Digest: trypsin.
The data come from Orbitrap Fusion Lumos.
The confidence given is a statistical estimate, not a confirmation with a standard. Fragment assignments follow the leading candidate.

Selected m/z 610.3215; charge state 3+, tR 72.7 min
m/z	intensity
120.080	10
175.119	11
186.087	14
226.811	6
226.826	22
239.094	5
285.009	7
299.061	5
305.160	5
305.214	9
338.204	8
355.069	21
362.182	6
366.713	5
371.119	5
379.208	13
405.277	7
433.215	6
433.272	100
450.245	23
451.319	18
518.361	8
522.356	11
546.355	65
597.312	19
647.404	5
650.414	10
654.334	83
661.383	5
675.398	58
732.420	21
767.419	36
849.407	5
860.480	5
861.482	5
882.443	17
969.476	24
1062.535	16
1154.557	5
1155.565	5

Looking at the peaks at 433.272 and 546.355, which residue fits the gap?
Between the peaks lies a gap of 113.083, matching leucine or isoleucine (L/I), for which the residue mass is 113.084.

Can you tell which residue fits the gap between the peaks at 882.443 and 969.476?
Taking the difference yields 87.033, in agreement with serine (S), residue mass 87.032.

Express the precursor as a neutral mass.
It is 1827.943 Da, since (m/z − 1.00728) × 3 gives that value.

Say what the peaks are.
| m/z | ion |
|---|---|
| 120.080 | F immonium |
| 175.119 | y1 |
| 186.087 | GQ internal |
| 305.160 | y2-NH3 |
| 305.214 | tag ion |
| 362.182 | y3-NH3 |
| 379.208 | y3 |
| 405.277 | a1 |
| 433.215 | y4-NH3 |
| 433.272 | b1 |
| 450.245 | y4 |
| 518.361 | a2 |
| 546.355 | b2 |
| 597.312 | y5 |
| 647.404 | a3 |
| 654.334 | y6 |
| 675.398 | b3 |
| 732.420 | b4 |
| 767.419 | y7 |
| 860.480 | b5 |
| 861.482 | b5 M+1 |
| 882.443 | y8 |
| 969.476 | y9 |
| 1062.535 | b7 |
| 1154.557 | y11 |
| 1155.565 | y11 M+1 |

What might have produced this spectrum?
(tmtpro)-QLEGQSDLGFAGFR
P(correct): 0.99

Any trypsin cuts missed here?
Missed sites: 0.

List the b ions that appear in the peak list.
b1, b2, b3, b4, b5 and b7.

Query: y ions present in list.
y1, y3, y4, y5, y6, y7, y8, y9 and y11.